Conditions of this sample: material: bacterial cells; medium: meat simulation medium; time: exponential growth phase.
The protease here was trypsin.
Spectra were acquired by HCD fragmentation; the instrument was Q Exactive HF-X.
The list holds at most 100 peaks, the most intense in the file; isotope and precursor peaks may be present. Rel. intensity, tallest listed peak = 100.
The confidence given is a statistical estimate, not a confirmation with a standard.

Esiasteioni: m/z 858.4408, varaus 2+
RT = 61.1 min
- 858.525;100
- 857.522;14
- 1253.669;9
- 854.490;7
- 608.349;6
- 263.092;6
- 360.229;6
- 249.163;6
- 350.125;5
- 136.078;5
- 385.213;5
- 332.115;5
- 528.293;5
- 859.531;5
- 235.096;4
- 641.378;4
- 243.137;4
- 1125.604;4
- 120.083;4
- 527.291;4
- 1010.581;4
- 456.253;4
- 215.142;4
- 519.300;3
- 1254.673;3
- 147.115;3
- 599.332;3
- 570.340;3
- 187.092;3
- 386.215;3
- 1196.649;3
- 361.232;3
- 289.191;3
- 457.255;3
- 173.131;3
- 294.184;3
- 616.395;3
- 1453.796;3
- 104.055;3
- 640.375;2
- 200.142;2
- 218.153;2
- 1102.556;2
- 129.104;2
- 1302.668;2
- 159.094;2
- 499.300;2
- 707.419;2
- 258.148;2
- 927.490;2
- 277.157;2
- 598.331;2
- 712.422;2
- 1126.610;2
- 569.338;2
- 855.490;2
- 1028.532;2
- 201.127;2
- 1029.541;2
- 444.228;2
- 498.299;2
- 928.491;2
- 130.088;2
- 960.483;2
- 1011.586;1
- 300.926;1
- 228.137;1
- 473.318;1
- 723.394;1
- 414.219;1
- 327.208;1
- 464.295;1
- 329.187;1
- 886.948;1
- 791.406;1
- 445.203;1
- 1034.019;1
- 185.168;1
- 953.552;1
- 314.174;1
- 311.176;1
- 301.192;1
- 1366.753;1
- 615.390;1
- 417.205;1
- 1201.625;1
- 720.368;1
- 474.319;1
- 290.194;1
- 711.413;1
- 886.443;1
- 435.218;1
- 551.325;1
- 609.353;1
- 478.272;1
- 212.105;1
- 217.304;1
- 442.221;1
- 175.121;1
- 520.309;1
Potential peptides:
#1 MMSLGADGVFVGSGIFK (99%)
Molecular formula: C77H122N18O22S2; Calculated monoisotopic mass: 1714.8422 Da; Bond coverage: 14 of 16; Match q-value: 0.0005; Cleavage: one end was not made by the enzyme
Peak annotations:
  104.055 M immonium
  120.083 F immonium
  129.104 y(1)-H2O
  130.088 y(1)-NH3
  147.115 y(1)
  235.096 a(2)
  258.148 int SLG
  263.092 b(2)
  277.157 y(2)-NH3
  294.184 y(2)
  329.187 int SLGA
  332.115 b(3)-H2O
  350.125 b(3)
  445.203 b(4)-H2O
  464.295 y(4)
  551.325 y(5)
  608.349 y(6)
  609.353 y(6) isotope
  707.419 y(7)
  854.490 y(8)
  855.490 y(8) isotope
  953.552 y(9)
  1010.581 y(10)
  1011.586 y(10) isotope
  1125.604 y(11)
  1126.610 y(11) isotope
  1196.649 y(12)
  1253.669 y(13)
  1254.673 y(13) isotope
  1366.753 y(14)
  1453.796 y(15)